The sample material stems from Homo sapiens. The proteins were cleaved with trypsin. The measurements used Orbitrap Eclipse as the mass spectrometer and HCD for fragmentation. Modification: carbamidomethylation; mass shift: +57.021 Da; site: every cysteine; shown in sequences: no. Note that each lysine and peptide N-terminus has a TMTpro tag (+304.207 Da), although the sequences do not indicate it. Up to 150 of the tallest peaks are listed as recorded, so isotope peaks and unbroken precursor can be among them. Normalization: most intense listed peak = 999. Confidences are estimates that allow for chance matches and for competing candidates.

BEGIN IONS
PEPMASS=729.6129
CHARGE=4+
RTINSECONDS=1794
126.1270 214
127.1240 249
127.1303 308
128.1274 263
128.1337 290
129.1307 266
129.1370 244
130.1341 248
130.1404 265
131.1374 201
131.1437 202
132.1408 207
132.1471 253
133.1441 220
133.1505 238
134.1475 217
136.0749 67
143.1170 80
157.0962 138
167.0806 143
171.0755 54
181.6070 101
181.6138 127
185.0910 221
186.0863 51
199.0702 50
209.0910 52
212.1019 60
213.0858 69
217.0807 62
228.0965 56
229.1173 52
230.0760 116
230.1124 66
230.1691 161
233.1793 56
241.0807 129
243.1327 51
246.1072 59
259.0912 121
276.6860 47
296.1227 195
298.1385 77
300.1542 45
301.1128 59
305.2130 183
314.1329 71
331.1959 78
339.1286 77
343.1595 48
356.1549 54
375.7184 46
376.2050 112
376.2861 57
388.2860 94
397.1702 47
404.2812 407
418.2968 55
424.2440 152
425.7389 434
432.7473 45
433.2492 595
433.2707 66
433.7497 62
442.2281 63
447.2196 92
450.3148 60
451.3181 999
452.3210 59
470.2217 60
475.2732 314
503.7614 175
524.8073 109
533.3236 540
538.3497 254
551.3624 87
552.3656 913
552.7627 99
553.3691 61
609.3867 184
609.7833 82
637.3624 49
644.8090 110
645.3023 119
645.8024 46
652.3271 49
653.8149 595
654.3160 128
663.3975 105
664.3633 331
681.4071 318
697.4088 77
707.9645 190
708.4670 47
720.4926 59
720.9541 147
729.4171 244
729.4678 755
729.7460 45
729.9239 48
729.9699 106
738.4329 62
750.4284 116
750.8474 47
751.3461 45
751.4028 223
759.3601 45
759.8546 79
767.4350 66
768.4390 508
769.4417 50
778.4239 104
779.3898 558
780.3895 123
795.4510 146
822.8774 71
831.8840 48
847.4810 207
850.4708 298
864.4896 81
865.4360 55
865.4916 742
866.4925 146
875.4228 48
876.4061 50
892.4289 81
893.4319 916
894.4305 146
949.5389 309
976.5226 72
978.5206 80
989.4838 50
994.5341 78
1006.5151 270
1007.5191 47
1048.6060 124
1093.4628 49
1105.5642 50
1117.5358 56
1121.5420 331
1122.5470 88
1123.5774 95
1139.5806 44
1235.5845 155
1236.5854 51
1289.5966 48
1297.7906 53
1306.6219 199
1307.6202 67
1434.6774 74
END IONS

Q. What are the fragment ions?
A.
| m/z | ion |
|---|---|
| 451.3181 | y1 |
| 552.3656 | y2 |
| 276.6860 | y2 2+ |
| 681.4071 | y3 |
| 768.4390 | y4 |
| 865.4916 | y5 |
| 433.2492 | y5 2+ |
| 994.5341 | y6 |
| 1123.5774 | y7 |
| 404.2812 | b1 |
| 533.3236 | b2 |
| 664.3633 | b3 |
| 779.3898 | b4 |
| 893.4319 | b5 |
| 1006.5151 | b6 |
| 1121.5420 | b7 |
| 1235.5845 | b8 |
| 1306.6219 | b9 |
| 1434.6774 | b10 |
| 663.3975 | y3-H2O |
| 750.4284 | y4-H2O |
| 375.7184 | y4-H2O 2+ |
| 847.4810 | y5-H2O |
| 424.2440 | y5-H2O 2+ |
| 976.5226 | y6-H2O |
| 1105.5642 | y7-H2O |
| 1117.5358 | y18-H2O 2+ |
| 875.4228 | b5-H2O |
| 876.4061 | b5-NH3 |
| 989.4838 | b6-NH3 |
| 1289.5966 | b9-NH3 |
| 376.2861 | a1 |
| 865.4360 | a5 |
| 978.5206 | a6 |
| 157.0962 | internal PS-CO |
| 167.0806 | internal PS-H2O |
| 185.0910 | internal PS |
| 186.0863 | internal NA |
| 199.0702 | internal SE-H2O |
| 212.1019 | internal QT-H2O |
| 217.0807 | internal SE |
| 228.0965 | internal TSG-H2O |
| 229.1173 | internal LD |
| 230.0760 | internal DN |
| 230.1124 | internal QT |
| 241.0807 | internal EE-H2O |
| 243.1327 | internal IE |
| 246.1072 | internal TSG |
| 259.0912 | internal EE |
| 296.1227 | internal EPS-H2O |
| 300.1542 | internal GIE |
| 301.1128 | internal DNA |
| 314.1329 | internal EPS |
| 343.1595 | internal DNL |
| 305.2130 | whole tag |
| 126.1270 | reporter |
| 127.1240 | reporter |
| 127.1303 | reporter |
| 128.1274 | reporter |
| 128.1337 | reporter |
| 129.1307 | reporter |
| 129.1370 | reporter |
| 130.1341 | reporter |
| 130.1404 | reporter |
| 131.1374 | reporter |
| 131.1437 | reporter |
| 132.1408 | reporter |
| 132.1471 | reporter |
| 133.1441 | reporter |
| 133.1505 | reporter |
| 134.1475 | reporter |
| 433.7497 | y5 2+ iso1 |
| 452.3210 | y1 iso1 |
| 553.3691 | y2 iso1 |
| 769.4417 | y4 iso1 |
| 780.3895 | b4 iso1 |
| 866.4925 | y5 iso1 |
| 894.4305 | b5 iso1 |
| 1007.5191 | b6 iso1 |
| 1122.5470 | b7 iso1 |
| 1236.5854 | b8 iso1 |
| 1307.6202 | b9 iso1 |

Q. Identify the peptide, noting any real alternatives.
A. VEMDNLDNAQTSGIEEPSETK (near certain)

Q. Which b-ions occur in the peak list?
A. b1, b2, b3, b4, b5, b6, b7, b8, b9 and b10.